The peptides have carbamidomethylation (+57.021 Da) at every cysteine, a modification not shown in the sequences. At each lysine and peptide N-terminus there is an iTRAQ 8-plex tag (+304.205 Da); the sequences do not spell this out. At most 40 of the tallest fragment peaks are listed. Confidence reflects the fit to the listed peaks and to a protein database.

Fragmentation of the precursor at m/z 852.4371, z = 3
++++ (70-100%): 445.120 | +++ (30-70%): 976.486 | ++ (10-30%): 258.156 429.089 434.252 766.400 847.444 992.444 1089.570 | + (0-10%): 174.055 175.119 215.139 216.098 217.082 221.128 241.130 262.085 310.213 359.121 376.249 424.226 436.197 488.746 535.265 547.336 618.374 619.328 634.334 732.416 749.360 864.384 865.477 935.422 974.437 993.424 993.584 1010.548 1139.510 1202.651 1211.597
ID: ELANDELILTFGADDVVCTR
Conf.: 0.99
Calculated mass: 2554.2892 Da; Precursor mass error: +0.1 ppm; Matched intensity: 51%; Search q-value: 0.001; Protein match: Cellular retinoic acid-binding protein 1 (Crabp1, P62966); Position in protein: 113-132; Measured neutral mass: 2554.289 Da
Ions assigned: 175.119 -> y_1, 436.197 -> y_3, 535.265 -> y_4, 634.334 -> y_5, 749.360 -> y_6, 864.384 -> y_7, 935.422 -> y_8, 992.444 -> y_9, 1139.510 -> y_10, 434.252 -> b_1, 547.336 -> b_2, 618.374 -> b_3, 732.416 -> b_4, 847.444 -> b_5, 976.486 -> b_6, 1089.570 -> b_7, 1202.651 -> b_8, 258.156 -> y_2-H2O, 974.437 -> y_9-H2O, 215.139 -> int. LT, 262.085 -> int. CT, 359.121 -> int. NDE

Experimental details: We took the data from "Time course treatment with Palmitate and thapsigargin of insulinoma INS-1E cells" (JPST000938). Organism of origin: Rattus rattus. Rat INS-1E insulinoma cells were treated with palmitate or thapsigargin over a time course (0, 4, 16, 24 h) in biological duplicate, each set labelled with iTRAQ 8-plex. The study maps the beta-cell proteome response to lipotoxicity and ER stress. The proteins underwent trypsin digestion. The spectra come from LTQ Orbitrap Velos, and fragmentation was by HCD.